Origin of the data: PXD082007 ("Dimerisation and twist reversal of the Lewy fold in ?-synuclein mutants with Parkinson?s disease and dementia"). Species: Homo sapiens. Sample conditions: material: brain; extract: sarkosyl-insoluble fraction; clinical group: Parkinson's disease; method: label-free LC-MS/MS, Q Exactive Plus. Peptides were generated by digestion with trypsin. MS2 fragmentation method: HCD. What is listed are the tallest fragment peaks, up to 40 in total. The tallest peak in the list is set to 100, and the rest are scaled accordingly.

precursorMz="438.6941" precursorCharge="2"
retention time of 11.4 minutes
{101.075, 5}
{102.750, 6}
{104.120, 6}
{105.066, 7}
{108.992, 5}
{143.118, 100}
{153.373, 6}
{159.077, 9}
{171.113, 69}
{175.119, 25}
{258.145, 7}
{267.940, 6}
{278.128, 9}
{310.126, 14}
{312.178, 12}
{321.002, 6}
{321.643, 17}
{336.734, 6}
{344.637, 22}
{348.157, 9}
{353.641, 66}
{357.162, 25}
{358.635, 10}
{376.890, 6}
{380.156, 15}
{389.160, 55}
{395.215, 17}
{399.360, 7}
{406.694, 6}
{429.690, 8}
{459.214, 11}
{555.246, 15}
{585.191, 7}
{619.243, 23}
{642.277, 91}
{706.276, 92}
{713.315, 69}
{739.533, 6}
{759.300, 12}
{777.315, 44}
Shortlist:
1) VASC(+57.02)M(+15.99)HR, 0.99
Elemental formula: C33H57N13O11S2 | Error: -0.6 ppm | Explained intensity: 89% | Bond coverage: 6 of 6 | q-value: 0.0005 | From protein: Calcium/calmodulin-dependent protein kinase type II subunit alpha (CAMK2A, Q9UQM7) | Protein's organism: Homo sapiens | Order not fixed by the main ion series: none
Assignments:
{101.075, 5} <?>
{102.750, 6} <?>
{104.120, 6} <?>
{105.066, 7} <?>
{108.992, 5} <?>
{143.118, 100} <a2>
{153.373, 6} <?>
{159.077, 9} <internal-AS>
{171.113, 69} <b2>
{175.119, 25} <y1>
{258.145, 7} <b3>
{267.940, 6} <?>
{278.128, 9} <y4-CH4SO 2+>
{310.126, 14} <y4 2+>
{312.178, 12} <y2>
{321.002, 6} <?>
{321.643, 17} <y5-CH4SO 2+>
{336.734, 6} <?>
{344.637, 22} <y5-H2O 2+>
{348.157, 9} <?>
{353.641, 66} <y5 2+>
{357.162, 25} <y6-CH4SO 2+>
{358.635, 10} <?>
{376.890, 6} <?>
{380.156, 15} <y6-H2O 2+>
{389.160, 55} <y6 2+>
{395.215, 17} <y3-CH4SO>
{399.360, 7} <?>
{406.694, 6} <p-CH4SO 2+>
{429.690, 8} <p-H2O 2+>
{459.214, 11} <y3>
{555.246, 15} <y4-CH4SO>
{585.191, 7} <?>
{619.243, 23} <y4>
{642.277, 91} <y5-CH4SO>
{706.276, 92} <y5>
{713.315, 69} <y6-CH4SO>
{739.533, 6} <?>
{759.300, 12} <y6-H2O>
{777.315, 44} <y6>